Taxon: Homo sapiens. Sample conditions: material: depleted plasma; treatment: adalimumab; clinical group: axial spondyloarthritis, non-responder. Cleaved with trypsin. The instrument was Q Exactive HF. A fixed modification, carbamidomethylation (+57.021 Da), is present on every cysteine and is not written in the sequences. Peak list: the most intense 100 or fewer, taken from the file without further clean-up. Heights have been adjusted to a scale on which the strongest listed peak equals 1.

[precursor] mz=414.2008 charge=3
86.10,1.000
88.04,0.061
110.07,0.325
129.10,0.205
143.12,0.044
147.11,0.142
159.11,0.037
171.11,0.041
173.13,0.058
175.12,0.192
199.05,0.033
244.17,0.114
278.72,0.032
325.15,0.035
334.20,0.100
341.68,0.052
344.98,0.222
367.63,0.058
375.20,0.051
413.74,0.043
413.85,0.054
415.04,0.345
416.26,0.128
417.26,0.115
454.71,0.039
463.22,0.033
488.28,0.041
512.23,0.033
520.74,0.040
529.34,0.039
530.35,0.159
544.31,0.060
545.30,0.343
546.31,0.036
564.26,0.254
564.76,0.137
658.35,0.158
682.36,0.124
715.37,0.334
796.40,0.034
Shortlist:
1) LSN(+0.98)ENHGIAQ(+0.98)R	0.90
2) LSNEN(+0.98)HGIAQ(+0.98)R	0.10
Molecular formula: C50H81N17O20 | Mass error: -3.1 ppm | Bonds covered: 9 of 10 | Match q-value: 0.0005 | Protein: Inter-alpha-trypsin inhibitor heavy chain H2 (ITIH2, P19823) | Location: 465-475 | Species: Homo sapiens | Observed mass: 1239.581 Da
Assignments, assuming the first: L/I immonium at 86.10 | H immonium at 110.07 | internal-GI-CO at 143.12 | internal-GI at 171.11 | a(2) at 173.13 | y(1) at 175.12 | y(6)^2 at 341.68 | y(3) at 375.20 | y(8)-NH3^2 at 454.71 | y(8)^2 at 463.22 | y(4) at 488.28 | y(9)-NH3^2 at 512.23 | y(9)^2 at 520.74 | y(5) at 545.30 | y(5) isotope at 546.31 | y(10)^2 at 564.26 | y(10)^2 isotope at 564.76 | y(6) at 682.36 | y(7) at 796.40